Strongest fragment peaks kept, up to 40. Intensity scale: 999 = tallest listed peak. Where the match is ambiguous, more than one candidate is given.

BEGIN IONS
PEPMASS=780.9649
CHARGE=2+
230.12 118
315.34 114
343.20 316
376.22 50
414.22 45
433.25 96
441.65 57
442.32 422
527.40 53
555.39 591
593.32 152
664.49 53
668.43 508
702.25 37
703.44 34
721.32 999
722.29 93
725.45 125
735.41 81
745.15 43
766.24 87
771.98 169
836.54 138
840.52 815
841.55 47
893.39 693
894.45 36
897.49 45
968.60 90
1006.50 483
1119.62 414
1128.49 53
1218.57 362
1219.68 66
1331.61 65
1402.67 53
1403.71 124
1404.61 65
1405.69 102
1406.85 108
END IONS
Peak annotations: y1 376.22; y2 433.25; y3 593.32; y4 664.49; y5 721.32; y6 836.54; y7 893.39; y8 1006.50; y9 1119.62; y10 1218.57; b1 343.20; b2 442.32; b3 555.39; b4 668.43; b5 725.45; b6 840.52; b7 897.49; b8 968.60; b9 1128.49; a1 315.34; a2 414.22; a3 527.40; prec-H2O^2+ 771.98; y5 13C 722.29; b6 13C 841.55; y7 13C 894.45; y10 13C 1219.68
Possible sequences:
1. (+229.16)-IVILGDGAC(+57.02)GK(+229.16) | toss-up
2. (+229.16)-LVIIGDGAC(+57.02)GK(+229.16) | toss-up
The sequence fits with Ile and with Leu.

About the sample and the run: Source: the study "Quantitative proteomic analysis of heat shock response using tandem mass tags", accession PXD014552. This one is from Saccharomyces cerevisiae. Sample details: run type: fraction series; method: TMT 2-plex, multinotch SPS-MS3, Orbitrap Fusion; fraction: super-fraction 1. Expect fragment mass errors of up to 0.5 m/z.